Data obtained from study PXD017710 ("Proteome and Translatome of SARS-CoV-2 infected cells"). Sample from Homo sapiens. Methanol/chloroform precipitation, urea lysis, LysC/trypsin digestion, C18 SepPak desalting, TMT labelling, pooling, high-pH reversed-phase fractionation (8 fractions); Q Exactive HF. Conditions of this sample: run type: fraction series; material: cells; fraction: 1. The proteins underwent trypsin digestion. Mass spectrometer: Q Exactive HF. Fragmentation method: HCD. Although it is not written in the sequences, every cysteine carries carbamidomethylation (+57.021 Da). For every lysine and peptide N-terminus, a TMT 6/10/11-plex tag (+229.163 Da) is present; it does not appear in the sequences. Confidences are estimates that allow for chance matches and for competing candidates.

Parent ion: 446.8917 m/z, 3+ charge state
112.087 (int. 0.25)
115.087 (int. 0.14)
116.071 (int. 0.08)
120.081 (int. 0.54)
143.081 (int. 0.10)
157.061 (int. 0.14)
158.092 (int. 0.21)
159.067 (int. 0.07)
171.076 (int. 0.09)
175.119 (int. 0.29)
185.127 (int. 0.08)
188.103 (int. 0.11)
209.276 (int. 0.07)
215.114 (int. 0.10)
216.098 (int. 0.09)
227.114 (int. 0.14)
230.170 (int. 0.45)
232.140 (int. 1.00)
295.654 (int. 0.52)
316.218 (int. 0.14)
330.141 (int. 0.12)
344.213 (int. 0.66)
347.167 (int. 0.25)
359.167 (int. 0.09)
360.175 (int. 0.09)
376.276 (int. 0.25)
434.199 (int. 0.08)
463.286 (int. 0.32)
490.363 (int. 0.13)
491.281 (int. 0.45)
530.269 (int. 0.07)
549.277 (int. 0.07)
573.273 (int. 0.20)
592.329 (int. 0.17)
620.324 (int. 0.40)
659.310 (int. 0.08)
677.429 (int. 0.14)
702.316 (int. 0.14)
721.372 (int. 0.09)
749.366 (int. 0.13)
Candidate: NFEESRDGR
Match probability: 99%
Theoretical neutral mass: 1337.6527 Da
Precursor error: +0.4 ppm
Source protein: DnaJ homolog subfamily C member 8 (DNAJC8, O75937)
Organism: Homo sapiens
Order not shown by the fragments: S5-R6
Assignments:
112.087 imm R-NH3
120.081 imm F
158.092 y1-NH3
175.119 y1
215.114 y2-NH3
230.170 cleaved tag
232.140 y2
295.654 y5^2
316.218 a1
330.141 y3-NH3
344.213 b1
347.167 y3
359.167 internal SRD
360.175 y6^2
463.286 a2
491.281 b2
573.273 y5-NH3
592.329 a3
620.324 b3
702.316 y6-NH3
721.372 a4
749.366 b4